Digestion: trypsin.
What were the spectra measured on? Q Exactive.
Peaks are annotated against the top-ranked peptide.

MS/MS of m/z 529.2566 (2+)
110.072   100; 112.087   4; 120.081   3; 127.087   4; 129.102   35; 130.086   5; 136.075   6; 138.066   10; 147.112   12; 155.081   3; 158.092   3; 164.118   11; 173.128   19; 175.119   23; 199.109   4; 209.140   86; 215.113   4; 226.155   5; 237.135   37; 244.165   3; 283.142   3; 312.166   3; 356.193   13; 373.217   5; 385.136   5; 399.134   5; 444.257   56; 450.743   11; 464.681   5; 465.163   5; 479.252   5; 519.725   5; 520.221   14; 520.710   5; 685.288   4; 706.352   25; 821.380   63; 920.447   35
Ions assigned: 175.119: y1; 373.217: y3; 444.257: y4; 706.352: y6; 821.380: y7; 920.447: y8; 237.135: b2; 685.288: b6; 158.092: y1-NH3; 356.193: y3-NH3; 209.140: a2; 199.109: PT internal; 110.072: imm(H); 112.087: imm(R-NH3); 120.081: imm(F)
Possible sequences:
#1 HVDFDAPTR (99%)
Mods: none | Formula: C46H68N14O15 | Theoretical neutral mass: 1056.4989 Da | Backbone bonds with an ion: 6 of 8 | Order not fixed by the main ion series: F4-D5, P7-T8